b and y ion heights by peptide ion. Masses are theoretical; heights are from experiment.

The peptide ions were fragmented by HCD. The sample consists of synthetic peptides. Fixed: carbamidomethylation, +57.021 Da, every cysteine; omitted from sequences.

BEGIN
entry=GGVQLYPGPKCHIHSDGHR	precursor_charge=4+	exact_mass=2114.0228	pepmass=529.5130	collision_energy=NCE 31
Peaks
(115.050,3) <b2>,
(175.119,12) <y1>,
(214.119,13) <b3>,
(342.177,4) <b4>,
(354.662,16) <y6^2>,
(369.199,17) <y3>,
(411.204,3) <y7^2>,
(448.551,4) <y11^3>,
(455.261,2) <b5>,
(467.558,6) <y12^3>,
(479.734,2) <y8^2>,
(484.226,3) <y4>,
(499.909,100) <y13^3>,
(554.264,35) <y14^3>,
(559.749,2) <y9^2>,
(571.258,19) <y5>,
(591.958,11) <y15^3>,
(634.644,9) <y16^3>,
(672.323,13) <y11^2>,
(700.834,20) <y12^2>,
(708.317,22) <y6>,
(749.360,95) <y13^2>,
(821.401,3) <y7>,
(830.892,18) <y14^2>,
(887.434,1) <y15^2>,
(958.460,3) <y8>
END

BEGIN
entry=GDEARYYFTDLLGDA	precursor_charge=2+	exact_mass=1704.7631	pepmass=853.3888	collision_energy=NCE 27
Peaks
(173.056,24) <b2>,
(205.082,31) <y2>,
(262.103,24) <y3>,
(302.098,5) <b3>,
(373.135,2) <b4>,
(375.187,43) <y4>,
(428.185,2) <b7^2>,
(488.271,7) <y5>,
(501.719,15) <b8^2>,
(529.237,15) <b5>,
(552.243,8) <b9^2>,
(603.298,3) <y6>,
(609.757,89) <b10^2>,
(666.299,50) <b11^2>,
(692.300,12) <b6>,
(704.346,4) <y7>,
(722.841,10) <b12^2>,
(751.352,4) <b13^2>,
(808.865,2) <b14^2>,
(851.415,3) <y8>,
(855.363,41) <b7>,
(1002.432,34) <b8>,
(1103.479,18) <b9>,
(1218.506,100) <b10>,
(1331.590,98) <b11>,
(1333.642,2) <y11>,
(1444.674,25) <b12>,
(1501.696,8) <b13>
END

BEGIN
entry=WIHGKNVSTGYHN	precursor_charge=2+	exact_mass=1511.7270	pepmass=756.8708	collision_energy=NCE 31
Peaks
(133.061,4) <y1>,
(270.120,27) <y2>,
(300.171,16) <b2>,
(433.183,6) <y3>,
(437.230,70) <b3>,
(490.204,5) <y4>,
(494.251,100) <b4>,
(538.760,2) <y10^2>,
(591.252,4) <y5>,
(607.289,100) <y11^2>,
(622.346,26) <b5>,
(663.831,9) <y12^2>,
(678.284,9) <y6>,
(690.844,23) <b12^2>,
(736.389,11) <b6>,
(777.353,5) <y7>,
(835.457,6) <b7>,
(891.396,10) <y8>,
(1019.490,6) <y9>,
(1076.512,23) <y10>,
(1080.558,3) <b10>,
(1213.571,15) <y11>,
(1243.622,10) <b11>
END

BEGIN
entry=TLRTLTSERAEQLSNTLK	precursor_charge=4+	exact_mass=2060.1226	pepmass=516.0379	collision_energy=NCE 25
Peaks
(147.113,7) <y1>,
(215.139,11) <b2>,
(260.197,5) <y2>,
(281.663,5) <y5^2>,
(293.190,9) <b5^2>,
(338.205,7) <y6^2>,
(343.713,16) <b6^2>,
(361.245,5) <y3>,
(371.240,2) <b3>,
(420.230,5) <b11^3>,
(451.751,5) <b8^2>,
(459.244,2) <y12^3>,
(462.916,14) <b12^3>,
(472.288,11) <b4>,
(475.287,18) <y4>,
(492.927,11) <y13^3>,
(529.621,5) <b14^3>,
(562.320,75) <y5>,
(580.325,7) <y10^2>,
(585.372,30) <b5>,
(616.338,48) <y16^3>,
(629.841,43) <b11^2>,
(644.846,14) <y11^2>,
(654.032,23) <y17^3>,
(675.404,25) <y6>,
(686.420,5) <b6>,
(688.362,100) <y12^2>,
(693.870,93) <b12^2>,
(738.886,57) <y13^2>,
(750.412,16) <b13^2>,
(803.462,2) <y7>,
(901.474,2) <b16^2>,
(902.494,2) <b8>
END

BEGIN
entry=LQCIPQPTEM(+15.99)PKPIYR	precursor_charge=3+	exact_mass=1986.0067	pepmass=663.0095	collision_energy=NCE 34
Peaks
(175.119,10) <y1>,
(242.150,74) <b2>,
(338.182,3) <y2>,
(402.181,63) <b3>,
(460.755,5) <y7^2>,
(515.265,3) <b4>,
(525.276,5) <y8^2>,
(548.319,23) <y4>,
(575.800,6) <y9^2>,
(624.326,100) <y10^2>,
(676.414,2) <y5>,
(688.356,5) <y11^2>,
(720.355,3) <b12^2>,
(736.882,55) <y12^2>,
(773.467,34) <y6>,
(793.424,6) <y13^2>,
(873.439,2) <y14^2>,
(920.502,9) <y7>,
(1049.545,4) <y8>,
(1150.593,3) <y9>,
(1247.645,43) <y10>,
(1375.704,1) <y11>,
(1472.757,6) <y12>
END

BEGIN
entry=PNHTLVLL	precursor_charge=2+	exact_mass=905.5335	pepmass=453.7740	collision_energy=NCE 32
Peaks
(132.102,54) <y1>,
(212.103,4) <b2>,
(225.608,3) <b4^2>,
(245.186,52) <y2>,
(282.150,20) <b5^2>,
(331.685,8) <b6^2>,
(349.162,24) <b3>,
(450.210,44) <b4>,
(563.294,98) <b5>,
(662.362,100) <b6>,
(775.446,11) <b7>
END